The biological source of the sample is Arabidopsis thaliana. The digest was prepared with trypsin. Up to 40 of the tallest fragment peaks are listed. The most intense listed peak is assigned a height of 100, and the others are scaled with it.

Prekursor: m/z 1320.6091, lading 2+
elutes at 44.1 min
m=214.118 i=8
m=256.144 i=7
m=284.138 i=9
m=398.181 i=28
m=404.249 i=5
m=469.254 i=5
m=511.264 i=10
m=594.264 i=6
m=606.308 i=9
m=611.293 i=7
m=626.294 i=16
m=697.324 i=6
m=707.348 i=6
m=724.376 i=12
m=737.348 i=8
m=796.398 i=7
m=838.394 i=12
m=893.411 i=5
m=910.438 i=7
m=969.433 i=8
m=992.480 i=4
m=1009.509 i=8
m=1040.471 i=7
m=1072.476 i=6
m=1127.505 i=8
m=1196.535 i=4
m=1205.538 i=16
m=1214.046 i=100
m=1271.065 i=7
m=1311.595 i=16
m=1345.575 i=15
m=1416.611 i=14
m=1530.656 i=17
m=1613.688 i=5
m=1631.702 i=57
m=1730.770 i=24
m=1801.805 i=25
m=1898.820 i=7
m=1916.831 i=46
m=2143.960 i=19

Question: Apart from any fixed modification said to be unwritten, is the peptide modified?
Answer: None.

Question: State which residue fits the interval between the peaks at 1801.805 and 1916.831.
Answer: Observed difference: 115.026. Matching residue: aspartate (D). Residue mass: 115.027.

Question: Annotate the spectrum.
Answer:
y3 +KEK 404.25
y5 +SD 606.31
y6 +M 737.35
y7 +T 838.39
y8 +M 969.43
y9 +A 1040.47
y10 +S 1127.51
y12 +MS 1345.58
y13 +A 1416.61
y14 +N 1530.66
y15 +T 1631.70
y16 +V 1730.77
y17 +A 1801.81
y18 +D 1916.83
y20 +NI 2143.96
y20 2+ 1072.48
y22 2+ +PW 1214.05
y23 2+ +N 1271.07
b2 +VN 214.12
b5 +PWN 611.29
b6 +I 724.38
b8 +DA 910.44
b9 +V 1009.51
y11-H2O 1196.54
y15-H2O 1613.69
y18-H2O 1898.82
y22-NH3 2+ 1205.54
b5-NH3 594.26
b6-NH3 707.35
b8-NH3 893.41
b9-NH3 992.48
parent-H2O 2+ 1311.60
PW-CO internal 256.14
PW internal 284.14
NPW internal 398.18
PWNI internal 511.26
PWNID internal 626.29
PWNIDA internal 697.32

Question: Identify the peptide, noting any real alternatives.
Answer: VNPWNIDAVTNAMSSAMTMSDKEK (confidence 99%)

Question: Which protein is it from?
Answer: Probable alpha,alpha-trehalose-phosphate synthase [UDP-forming] 11 (TPS11, Q9ZV48), residues 486 to 509; it is shared, with other genes numbering 3.